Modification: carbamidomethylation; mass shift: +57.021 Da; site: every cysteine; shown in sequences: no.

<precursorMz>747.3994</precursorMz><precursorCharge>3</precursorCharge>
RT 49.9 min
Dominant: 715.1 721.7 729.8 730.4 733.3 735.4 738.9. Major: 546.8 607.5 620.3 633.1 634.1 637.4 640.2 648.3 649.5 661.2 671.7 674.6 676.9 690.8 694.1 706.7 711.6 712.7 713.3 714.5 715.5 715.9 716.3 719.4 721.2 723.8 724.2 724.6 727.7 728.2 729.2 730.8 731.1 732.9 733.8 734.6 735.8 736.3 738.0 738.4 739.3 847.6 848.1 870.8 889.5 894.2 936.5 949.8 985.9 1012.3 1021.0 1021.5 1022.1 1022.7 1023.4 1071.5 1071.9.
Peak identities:
  1021.5 y19++
  985.9 y18++
  648.3 y6+
  847.6 b16++
  728.2 y13++
  889.5 y8+
Candidate peptides:
1. AKAVDVSDHTITLQLTGDLDK (high, 90%)
Mass error: +3.0 ppm
Bond coverage: 6 of 20
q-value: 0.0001
Neutral mass: 2239.176 Da
Stretches of unproven order: A1-K2, V4-D8, H9-L13, Q14-L15, G17-K21

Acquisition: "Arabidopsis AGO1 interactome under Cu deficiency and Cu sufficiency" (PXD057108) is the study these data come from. The specimen is from Arabidopsis thaliana. Proteolysis: trypsin. Fragmentation was carried out by CID, with Orbitrap Fusion as the instrument. Fragments were measured at unit resolution, so match them within 0.5 m/z.